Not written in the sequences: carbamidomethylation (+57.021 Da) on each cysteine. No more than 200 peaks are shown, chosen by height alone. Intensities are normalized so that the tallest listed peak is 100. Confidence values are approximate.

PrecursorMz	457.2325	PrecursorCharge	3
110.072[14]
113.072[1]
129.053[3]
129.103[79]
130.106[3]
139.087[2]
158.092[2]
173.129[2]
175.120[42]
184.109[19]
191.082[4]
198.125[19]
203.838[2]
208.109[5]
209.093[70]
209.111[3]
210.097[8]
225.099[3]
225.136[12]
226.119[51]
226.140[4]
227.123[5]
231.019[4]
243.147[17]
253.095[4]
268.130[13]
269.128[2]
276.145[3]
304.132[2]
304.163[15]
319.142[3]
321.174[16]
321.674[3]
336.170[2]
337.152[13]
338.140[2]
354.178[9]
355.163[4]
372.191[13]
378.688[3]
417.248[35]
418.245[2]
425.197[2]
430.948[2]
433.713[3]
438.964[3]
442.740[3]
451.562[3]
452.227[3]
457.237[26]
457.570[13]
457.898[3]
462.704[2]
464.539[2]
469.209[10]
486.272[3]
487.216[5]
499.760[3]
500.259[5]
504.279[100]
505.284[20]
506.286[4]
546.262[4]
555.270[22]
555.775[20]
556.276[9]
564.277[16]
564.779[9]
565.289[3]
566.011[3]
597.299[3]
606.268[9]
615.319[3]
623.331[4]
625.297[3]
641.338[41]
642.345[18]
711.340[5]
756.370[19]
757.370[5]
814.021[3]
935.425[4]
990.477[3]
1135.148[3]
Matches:
  NKENKDHSLER | 99%
Mods: none
Elemental formula: C55H92N20O21
Monoisotopic mass: 1368.6746 Da
Intensity explained: 66%
Bond coverage: 9 of 10
From protein: Tryptophan 5-hydroxylase 1 (TPH1, P17752)
Location: 5-15
Protein's organism: Homo sapiens
Observed mass: 1368.676 Da
Stretches of unproven order: N1-K2
Labelled peaks: Imm-H at 110.072, b2-18^2+ at 113.072, y1-17 at 158.092, y1 at 175.120, HS internal at 225.099, b2-18 at 225.136, b2-17 at 226.119, b2-18 M+1 at 226.140, b2-17 M+1 at 227.123, b2 at 243.147, DH internal at 253.095, y2 at 304.163, y5^2+ at 321.174, y5^2+ M+1 at 321.674, b3-18 at 354.178, b3-17 at 355.163, b3 at 372.191, y6^2+ at 378.688, y3 at 417.248, b7-17^2+ at 425.197, b7^2+ at 433.713, y7^2+ at 442.740, precursor-17^3+ at 451.562, precursor^3+ at 457.237, precursor^3+ M+1 at 457.570, b4-17 at 469.209, y4-18 at 486.272, ENKD internal at 487.216, y8^2+ at 499.760, y4 at 504.279, y4 M+1 at 505.284, y4 M+2 at 506.286, y9-18^2+ at 555.270, y9-18^2+ M+1 at 555.775, y9-18^2+ M+2 at 556.276, y9^2+ at 564.277, y9^2+ M+1 at 564.779, b5-17 at 597.299, y5-18 at 623.331, y5 at 641.338, y5 M+1 at 642.345, b6-18 at 711.340, y6 at 756.370, y6 M+1 at 757.370, b8-18 at 935.425

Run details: The sample comes from Homo sapiens. Dissociation method: HCD.